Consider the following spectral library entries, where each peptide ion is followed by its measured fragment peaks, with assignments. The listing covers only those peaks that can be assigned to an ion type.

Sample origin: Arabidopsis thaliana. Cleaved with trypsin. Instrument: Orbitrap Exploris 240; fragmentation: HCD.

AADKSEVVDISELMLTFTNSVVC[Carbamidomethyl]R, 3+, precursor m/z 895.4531
120.081 <100> imm. F
175.120 <25> y1
201.124 <17> internal IS
215.140 <16> internal LT
216.098 <15> internal TN
217.137 <14> internal LM-CO
245.131 <17> internal LM
330.168 <15> internal ISE
335.151 <15> y2
434.220 <18> y3
458.221 <13> b9^2
613.808 <15> b12-H2O^2
620.321 <15> y5
701.346 <16> b7
734.366 <28> y6
800.422 <21> b8
835.410 <55> y7
915.448 <24> b9
982.480 <66> y8
1028.528 <22> b10
1083.524 <74> y9
1196.614 <31> y10
1244.601 <28> b12
1327.651 <18> y11
Probability correct: 0.99

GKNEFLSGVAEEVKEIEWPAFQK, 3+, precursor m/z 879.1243
120.081 <64> imm. F
129.103 <100> y1-H2O
147.113 <31> y1
159.092 <17> imm. W
186.124 <42> b2
201.125 <13> internal LS
244.095 <13> internal NE
590.330 <37> y5
873.443 <13> prec-NH3^3
905.450 <20> y7
932.479 <13> b9
973.994 <20> y17^2
1018.536 <16> y8
1030.538 <16> y18^2
1104.068 <18> y19^2
1147.568 <22> y9
1225.617 <17> y21^2
1275.676 <18> y10
Probability correct: 0.99

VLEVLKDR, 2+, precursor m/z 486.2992
175.120 <36> y1
185.165 <100> a2
201.124 <11> internal EV-CO
213.161 <46> b2
215.140 <7> internal LE-CO
229.120 <4> internal EV
243.135 <14> internal LE
290.148 <7> y2
315.702 <8> y5^2
342.205 <17> b3
371.217 <18> y6-H2O^2
380.223 <17> y6^2
418.242 <15> y3
436.765 <32> y7^2
531.325 <35> y4
630.397 <40> y5
741.432 <9> y6-H2O
742.420 <5> y6-NH3
759.439 <99> y6
872.522 <19> y7
Probability correct: 0.99